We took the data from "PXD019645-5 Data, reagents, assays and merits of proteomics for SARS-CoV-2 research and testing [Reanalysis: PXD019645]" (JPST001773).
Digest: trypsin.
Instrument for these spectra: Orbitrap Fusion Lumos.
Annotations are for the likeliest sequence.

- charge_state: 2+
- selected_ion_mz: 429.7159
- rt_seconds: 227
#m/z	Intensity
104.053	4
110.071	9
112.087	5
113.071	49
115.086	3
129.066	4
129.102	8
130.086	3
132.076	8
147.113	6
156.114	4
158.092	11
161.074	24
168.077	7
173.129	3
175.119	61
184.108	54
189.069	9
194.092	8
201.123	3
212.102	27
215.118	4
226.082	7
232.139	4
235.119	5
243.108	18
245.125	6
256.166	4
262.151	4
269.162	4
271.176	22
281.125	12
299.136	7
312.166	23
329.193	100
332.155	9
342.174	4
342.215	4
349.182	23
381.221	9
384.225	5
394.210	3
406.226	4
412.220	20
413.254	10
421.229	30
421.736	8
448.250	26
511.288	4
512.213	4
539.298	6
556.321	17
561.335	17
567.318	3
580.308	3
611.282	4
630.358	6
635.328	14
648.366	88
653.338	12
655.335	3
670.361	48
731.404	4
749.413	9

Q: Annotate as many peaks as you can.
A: 329.193 (y3), 175.119 (y1), 670.361 (y6), 161.074 (a2), 312.166 (y3-NH3), 556.321 (y5), 653.338 (y6-NH3), 158.092 (y1-NH3), 189.069 (b2), 539.298 (y5-NH3), 112.087 (imm. R-NH3), 104.053 (imm. M), 342.174 (internal NQV), 232.139 (y2)

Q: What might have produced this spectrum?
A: GMNQVPGR
Est. probability: 95%

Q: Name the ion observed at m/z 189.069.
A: Identity of m/z 189.069: b2 - the first 2 residues (GM), charge 1+.

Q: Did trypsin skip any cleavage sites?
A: There are none.

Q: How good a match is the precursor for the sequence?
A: The theoretical value, m/z 429.7162, yields a relative error of -0.6 ppm.